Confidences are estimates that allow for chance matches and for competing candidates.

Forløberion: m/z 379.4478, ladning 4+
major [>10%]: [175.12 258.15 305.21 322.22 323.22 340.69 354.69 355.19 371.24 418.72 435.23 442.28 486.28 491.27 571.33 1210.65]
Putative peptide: (+304.21)-HEHQLMLM(+15.99)R
Est. probability: 80%
Competing matches: (+304.21)-HEHQLM(+15.99)LMR, probability 15%
The doubt is over which residue is modified.
Neutral mass: 1513.762 Da
Labelled peaks (best match):
y1+ 175.12
y3+ 435.23
b1+ 442.28
b2+ 571.33
b3++ 354.69
b4++ 418.72
y2-CH4SO+ 258.15
y3-CH4SO+ 371.24
whole tag 305.21

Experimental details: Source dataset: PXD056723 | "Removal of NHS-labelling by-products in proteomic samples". The study covers Homo sapiens and Bos taurus. Experimental condition: strain: Expi293; material: cell line tryptic peptides; treatment: Tris quench. Enzyme used for proteolysis: trypsin. Peptides were fragmented with HCD and the spectra were recorded on Orbitrap Ascend.